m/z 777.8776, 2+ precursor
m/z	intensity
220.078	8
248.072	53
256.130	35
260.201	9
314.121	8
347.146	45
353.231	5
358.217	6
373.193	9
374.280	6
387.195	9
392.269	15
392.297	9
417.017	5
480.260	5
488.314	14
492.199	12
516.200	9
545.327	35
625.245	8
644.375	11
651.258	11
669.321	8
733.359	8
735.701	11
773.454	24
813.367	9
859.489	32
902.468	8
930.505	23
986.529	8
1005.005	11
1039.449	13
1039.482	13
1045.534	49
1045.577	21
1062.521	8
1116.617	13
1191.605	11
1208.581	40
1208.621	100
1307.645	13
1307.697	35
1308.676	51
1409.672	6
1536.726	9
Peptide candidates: {"SC(cam)VYDATNVGDLLK": "99%"}
Mods: carbamidomethylation on C2; Calculated mass: 1553.7396 Da; Precursor mass error: +0.7 ppm; Intensity explained: 47%; Bonds covered: 7 of 13; Protein: Band 3 anion transport protein (D915_000149, A0A4E0S3J3); Protein positions: 307-320; Organism: Fasciola hepatica; Observed mass: 1553.741 Da
Peaks accounted for: [(260.201, "y2"), (488.314, "y4"), (545.327, "y5"), (859.489, "y8"), (1045.534, "y10"), (1208.621, "y11"), (1307.697, "y12"), (248.072, "b2"), (347.146, "b3"), (1191.605, "y11-NH3"), (492.199, "b4-H2O"), (220.078, "a2")]

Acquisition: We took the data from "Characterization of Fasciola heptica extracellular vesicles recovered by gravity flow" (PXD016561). In terms of species, the sample is from Fasciola hepatica. The sample: material: extracellular vesicles from excretory-secretory products; time: adult stage, 5 h culture; extract: gravity flow dialysis isolation. Peptides were produced with trypsin as the protease.